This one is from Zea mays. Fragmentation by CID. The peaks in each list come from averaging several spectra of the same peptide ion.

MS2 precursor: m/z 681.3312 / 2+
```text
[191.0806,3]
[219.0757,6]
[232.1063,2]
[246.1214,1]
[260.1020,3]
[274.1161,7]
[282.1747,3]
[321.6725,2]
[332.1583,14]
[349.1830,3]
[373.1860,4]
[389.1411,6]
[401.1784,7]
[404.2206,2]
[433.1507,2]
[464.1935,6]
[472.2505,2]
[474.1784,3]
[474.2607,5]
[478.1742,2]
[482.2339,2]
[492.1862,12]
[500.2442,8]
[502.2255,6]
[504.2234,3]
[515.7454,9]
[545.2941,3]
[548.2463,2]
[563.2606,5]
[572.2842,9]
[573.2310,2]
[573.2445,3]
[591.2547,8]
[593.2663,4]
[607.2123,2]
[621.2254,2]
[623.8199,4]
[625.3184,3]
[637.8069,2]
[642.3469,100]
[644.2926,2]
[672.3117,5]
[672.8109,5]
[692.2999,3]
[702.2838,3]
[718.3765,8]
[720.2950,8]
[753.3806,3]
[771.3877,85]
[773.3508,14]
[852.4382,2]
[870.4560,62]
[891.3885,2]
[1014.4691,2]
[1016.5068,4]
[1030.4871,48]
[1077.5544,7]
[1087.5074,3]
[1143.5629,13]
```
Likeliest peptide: SMLC[Carbamidomethyl]VEPAAVER (prob. 0.99)
Mods: carbamidomethylation on C4
Theoretical neutral mass: 1360.6479 Da
Matched intensity: 85%
Order not fixed by the main ion series: A9-R12
Matched peaks: {"474.26": "y4", "545.29": "y5", "642.35": "y6", "321.67": "y6++", "771.39": "y7", "870.46": "y8", "1030.49": "y9", "515.75": "y9++", "1143.56": "y10", "572.28": "y10++", "637.81": "y11++", "219.08": "b2", "332.16": "b3", "492.19": "b4", "591.25": "b5", "720.30": "b6", "625.32": "y6-NH3", "753.38": "y7-H2O", "852.44": "y8-H2O", "474.18": "b4-H2O", "573.24": "b5-H2O", "702.28": "b6-H2O", "191.08": "a2", "464.19": "a4", "563.26": "a5", "692.30": "a6", "672.31": "precursor-H2O++", "672.81": "precursor-NH3++", "232.11": "C[Carbamidomethyl]V-CO internal", "246.12": "LC[Carbamidomethyl]-CO internal", "260.10": "C[Carbamidomethyl]V internal", "274.12": "LC[Carbamidomethyl] internal", "373.19": "LC[Carbamidomethyl]V internal", "389.14": "C[Carbamidomethyl]VE internal", "502.23": "LC[Carbamidomethyl]VE internal", "504.22": "MLC[Carbamidomethyl]V internal"}